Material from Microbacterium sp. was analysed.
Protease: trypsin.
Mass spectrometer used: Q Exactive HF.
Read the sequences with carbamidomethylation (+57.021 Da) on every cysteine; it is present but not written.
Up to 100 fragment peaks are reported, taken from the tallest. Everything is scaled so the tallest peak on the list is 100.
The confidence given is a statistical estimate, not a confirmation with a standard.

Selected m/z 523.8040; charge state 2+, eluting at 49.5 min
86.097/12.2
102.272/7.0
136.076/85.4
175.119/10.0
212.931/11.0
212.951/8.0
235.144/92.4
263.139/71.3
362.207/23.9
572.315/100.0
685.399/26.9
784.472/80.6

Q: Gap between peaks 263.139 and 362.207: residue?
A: Subtraction gives 99.068, which matches the residue mass of valine (V) (99.068).

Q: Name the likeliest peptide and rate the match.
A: YVVLPQATR
How sure: near certain

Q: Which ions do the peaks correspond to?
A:
L/I immonium: 86.097
Y immonium: 136.076
y1: 175.119
a2: 235.144
b2: 263.139
b3: 362.207
y5: 572.315
y6: 685.399
y7: 784.472

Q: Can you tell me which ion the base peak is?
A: Identity of m/z 572.315: y5 - the last 5 residues (PQATR), charge 1+.

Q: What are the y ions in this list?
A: y1, y5, y6 and y7.

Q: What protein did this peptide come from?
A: Amino acid ABC transporter permease (NMQ05_06640, A0ACD4B9R8, Microbacterium maritypicum), residues 132 to 140 (other genes whose proteins hold it: 2).

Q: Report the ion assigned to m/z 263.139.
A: The ion at m/z 263.139 is b2, corresponding to the first 2 residues (YV), charge 1+.